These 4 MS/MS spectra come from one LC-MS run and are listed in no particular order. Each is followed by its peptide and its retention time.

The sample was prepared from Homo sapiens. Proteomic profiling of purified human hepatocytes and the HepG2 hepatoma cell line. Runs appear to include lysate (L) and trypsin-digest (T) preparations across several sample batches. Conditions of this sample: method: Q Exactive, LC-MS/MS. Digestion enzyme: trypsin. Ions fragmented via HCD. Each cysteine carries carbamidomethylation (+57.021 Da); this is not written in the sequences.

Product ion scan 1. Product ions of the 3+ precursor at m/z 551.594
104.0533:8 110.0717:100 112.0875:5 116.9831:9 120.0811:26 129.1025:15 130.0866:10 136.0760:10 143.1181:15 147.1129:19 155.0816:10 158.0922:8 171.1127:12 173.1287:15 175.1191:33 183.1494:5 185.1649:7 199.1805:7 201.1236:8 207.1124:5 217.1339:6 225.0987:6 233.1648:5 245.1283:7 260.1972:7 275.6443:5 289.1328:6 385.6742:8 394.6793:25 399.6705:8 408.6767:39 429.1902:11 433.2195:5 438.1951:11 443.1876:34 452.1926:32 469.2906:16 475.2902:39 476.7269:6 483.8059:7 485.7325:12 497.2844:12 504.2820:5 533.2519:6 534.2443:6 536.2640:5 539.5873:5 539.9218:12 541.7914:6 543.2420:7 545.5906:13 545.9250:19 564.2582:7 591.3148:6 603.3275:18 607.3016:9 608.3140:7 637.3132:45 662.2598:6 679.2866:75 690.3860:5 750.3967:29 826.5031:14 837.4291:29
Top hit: REFMDHSISPFMR
Chance of being right: 99%
Annotation: Imm-M 104.05; Imm-H 110.07; Imm-R-NH3 112.09; Imm-F 120.08; y1-NH3 158.09; SI-CO internal 173.13; y1 175.12; SI internal 201.12; PF-CO internal 217.13; HS internal 225.10; PF internal 245.13; y4(2+) 275.64; y2-NH3 289.13; b6-H2O(2+) 399.67; b6(2+) 408.68; b3 433.22; b7-H2O(2+) 443.19; b7(2+) 452.19; y4-NH3 533.25; a4 536.26; b9-H2O(2+) 543.24; precursor-H2O(3+) 545.59; precursor-H2O(3+) M+1 545.93; b4 564.26; y5 637.31; b5-NH3 662.26; b5 679.29; y6 750.40; y7 837.43
tR = 87.2 min

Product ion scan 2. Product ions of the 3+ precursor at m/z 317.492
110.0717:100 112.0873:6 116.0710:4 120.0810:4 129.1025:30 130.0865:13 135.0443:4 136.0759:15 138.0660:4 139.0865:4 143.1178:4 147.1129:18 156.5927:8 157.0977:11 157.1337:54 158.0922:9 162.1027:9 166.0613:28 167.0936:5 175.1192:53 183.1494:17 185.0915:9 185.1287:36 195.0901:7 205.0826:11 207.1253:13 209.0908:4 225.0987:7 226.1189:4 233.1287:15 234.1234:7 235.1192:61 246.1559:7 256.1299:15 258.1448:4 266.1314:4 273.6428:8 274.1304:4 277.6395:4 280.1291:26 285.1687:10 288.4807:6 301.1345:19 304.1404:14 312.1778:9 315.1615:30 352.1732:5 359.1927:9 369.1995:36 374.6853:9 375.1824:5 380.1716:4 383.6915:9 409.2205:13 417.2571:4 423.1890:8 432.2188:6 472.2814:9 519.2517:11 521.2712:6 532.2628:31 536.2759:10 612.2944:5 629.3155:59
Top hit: SPHPYGHR
Chance of being right: 99%
Annotation: Imm-H 110.07; Imm-R-NH3 112.09; Imm-Y 136.08; y2(2+) 156.59; a2 157.10; y1-NH3 158.09; y1 175.12; b2 185.09; PH-CO internal 207.13; PH internal 235.12; y6(3+) 256.13; y7(3+) 288.48; b3-H2O 304.14; y2 312.18; y5(2+) 315.16; y3-NH3 352.17; y3 369.20; y6(2+) 383.69; y7(2+) 432.22; y4 532.26; y5-NH3 612.29; y5 629.32
tR = 7.5 min

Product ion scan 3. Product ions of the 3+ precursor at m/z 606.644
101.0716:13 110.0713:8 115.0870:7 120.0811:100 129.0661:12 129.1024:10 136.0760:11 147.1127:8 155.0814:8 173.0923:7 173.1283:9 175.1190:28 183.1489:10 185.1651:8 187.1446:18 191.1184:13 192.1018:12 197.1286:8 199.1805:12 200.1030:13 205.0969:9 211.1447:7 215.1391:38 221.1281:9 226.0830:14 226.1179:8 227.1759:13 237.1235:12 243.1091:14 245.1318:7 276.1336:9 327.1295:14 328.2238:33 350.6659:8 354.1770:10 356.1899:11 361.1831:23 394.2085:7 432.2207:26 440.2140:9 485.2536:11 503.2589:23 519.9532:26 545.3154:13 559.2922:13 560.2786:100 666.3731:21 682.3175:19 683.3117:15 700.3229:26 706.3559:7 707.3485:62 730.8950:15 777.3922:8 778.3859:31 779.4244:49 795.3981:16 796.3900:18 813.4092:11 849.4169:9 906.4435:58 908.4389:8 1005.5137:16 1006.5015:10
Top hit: ENTLNQLVGAAFGAAGQ(+0.98)R
Chance of being right: 99%
Annotation: Imm-Q 101.07; Imm-F 120.08; GA internal 129.07; y1 175.12; TL-CO internal 187.14; TL-H2O internal 197.13; GAA internal 200.10; FG internal 205.10; TL internal 215.14; b2-H2O 226.08; NQ internal 243.11; AFG internal 276.13; b3-H2O 327.13; y7(2+) 354.18; LNQ internal 356.19; y3 361.18; y4 432.22; b4-H2O 440.21; y5 503.26; y6 560.28; b6-H2O 682.32; b6 700.32; y7 707.35; y8 778.39; b7-H2O 795.40; b7-NH3 796.39; b7 813.41; y9 849.42; y10 906.44; y11 1005.51
tR = 197.2 min

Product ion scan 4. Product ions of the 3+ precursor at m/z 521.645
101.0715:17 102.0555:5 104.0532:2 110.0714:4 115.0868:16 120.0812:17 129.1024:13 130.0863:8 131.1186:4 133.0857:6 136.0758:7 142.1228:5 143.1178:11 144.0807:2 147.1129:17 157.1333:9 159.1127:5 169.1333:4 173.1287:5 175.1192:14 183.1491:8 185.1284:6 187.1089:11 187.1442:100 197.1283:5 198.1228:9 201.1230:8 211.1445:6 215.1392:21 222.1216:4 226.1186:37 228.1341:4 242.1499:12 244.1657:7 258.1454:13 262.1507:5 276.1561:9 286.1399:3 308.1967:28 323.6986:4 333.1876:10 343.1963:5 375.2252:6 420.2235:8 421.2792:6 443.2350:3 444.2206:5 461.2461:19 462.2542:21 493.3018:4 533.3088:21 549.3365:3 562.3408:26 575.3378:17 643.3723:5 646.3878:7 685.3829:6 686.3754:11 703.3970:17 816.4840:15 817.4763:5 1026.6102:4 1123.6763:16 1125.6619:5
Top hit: TIPQPPILQLSVEK
Chance of being right: 99%
Annotation: Imm-Q 101.07; Imm-E 102.06; y1-H2O 129.10; y1-NH3 130.09; y1 147.11; SV-CO internal 159.11; LS-CO internal 173.13; IP-CO internal 183.15; SV internal 187.11; a2 187.14; b2-H2O 197.13; PQ-CO internal 198.12; LS internal 201.12; IP internal 211.14; b2 215.14; PQ internal 226.12; LQ internal 242.15; y2-H2O 258.15; y2 276.16; PPI internal 308.20; y6-H2O(2+) 343.20; y3 375.23; PQPP internal 420.22; PPIL internal 421.28; y4 462.25; PQPPI internal 533.31; PPILQ internal 549.34; y10(2+) 562.34; y5 575.34; y6-H2O 685.38; y6-NH3 686.38; y6 703.40; y7 816.48; y9 1026.61; y10 1123.68
tR = 157.6 min